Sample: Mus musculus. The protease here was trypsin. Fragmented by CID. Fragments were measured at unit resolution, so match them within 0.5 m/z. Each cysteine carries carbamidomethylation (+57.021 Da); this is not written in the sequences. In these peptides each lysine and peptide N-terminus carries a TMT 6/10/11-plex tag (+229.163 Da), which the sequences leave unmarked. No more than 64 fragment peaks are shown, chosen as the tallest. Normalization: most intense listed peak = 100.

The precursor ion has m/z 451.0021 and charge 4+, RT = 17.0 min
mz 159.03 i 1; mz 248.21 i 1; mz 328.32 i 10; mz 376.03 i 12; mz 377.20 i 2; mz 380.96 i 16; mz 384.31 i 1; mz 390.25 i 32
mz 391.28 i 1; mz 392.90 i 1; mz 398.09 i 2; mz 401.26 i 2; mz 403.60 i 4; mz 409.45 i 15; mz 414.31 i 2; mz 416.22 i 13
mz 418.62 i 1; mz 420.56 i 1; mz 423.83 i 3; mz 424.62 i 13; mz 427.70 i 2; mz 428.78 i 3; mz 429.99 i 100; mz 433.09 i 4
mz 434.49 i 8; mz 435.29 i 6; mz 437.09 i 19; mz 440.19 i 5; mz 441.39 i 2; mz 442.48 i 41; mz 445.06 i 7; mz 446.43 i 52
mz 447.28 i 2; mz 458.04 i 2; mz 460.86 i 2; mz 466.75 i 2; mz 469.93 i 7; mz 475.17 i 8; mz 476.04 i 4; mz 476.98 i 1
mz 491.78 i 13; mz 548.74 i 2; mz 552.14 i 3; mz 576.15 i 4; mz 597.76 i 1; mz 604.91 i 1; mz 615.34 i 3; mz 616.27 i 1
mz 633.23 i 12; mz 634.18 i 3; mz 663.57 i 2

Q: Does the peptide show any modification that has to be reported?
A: None.

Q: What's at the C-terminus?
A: Lysine, written K.

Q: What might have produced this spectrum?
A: RGGSGSHNWGTVK (0.98)

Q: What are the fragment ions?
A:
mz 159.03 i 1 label ?; mz 248.21 i 1 label ?; mz 328.32 i 10 label b8^3; mz 376.03 i 12 label y1; mz 377.20 i 2 label y1 M+1; mz 380.96 i 16 label ?; mz 384.31 i 1 label ?; mz 390.25 i 32 label b9^3
mz 391.28 i 1 label ?; mz 392.90 i 1 label ?; mz 398.09 i 2 label ?; mz 401.26 i 2 label ?; mz 403.60 i 4 label ?; mz 409.45 i 15 label ?; mz 414.31 i 2 label ?; mz 416.22 i 13 label ?
mz 418.62 i 1 label ?; mz 420.56 i 1 label ?; mz 423.83 i 3 label ?; mz 424.62 i 13 label ?; mz 427.70 i 2 label ?; mz 428.78 i 3 label ?; mz 429.99 i 100 label ?; mz 433.09 i 4 label ?
mz 434.49 i 8 label ?; mz 435.29 i 6 label ?; mz 437.09 i 19 label ?; mz 440.19 i 5 label ?; mz 441.39 i 2 label ?; mz 442.48 i 41 label ?; mz 445.06 i 7 label ?; mz 446.43 i 52 label prec-H2O^4
mz 447.28 i 2 label ?; mz 458.04 i 2 label ?; mz 460.86 i 2 label ?; mz 466.75 i 2 label ?; mz 469.93 i 7 label ?; mz 475.17 i 8 label y2; mz 476.04 i 4 label ?; mz 476.98 i 1 label ?
mz 491.78 i 13 label b8^2; mz 548.74 i 2 label ?; mz 552.14 i 3 label ?; mz 576.15 i 4 label ?; mz 597.76 i 1 label ?; mz 604.91 i 1 label ?; mz 615.34 i 3 label ?; mz 616.27 i 1 label ?
mz 633.23 i 12 label y4; mz 634.18 i 3 label y4 M+1; mz 663.57 i 2 label ?

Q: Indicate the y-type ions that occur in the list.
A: y1, y2 and y4.

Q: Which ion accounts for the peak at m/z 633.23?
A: The identity of the m/z 633.23 peak is y4: the last 4 residues (GTVK), charge 1+.

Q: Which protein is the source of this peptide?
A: SERPINE1 mRNA-binding protein 1 (Serbp1, Q9CY58), residues 216 to 228.

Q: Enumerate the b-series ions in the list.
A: b8 and b9.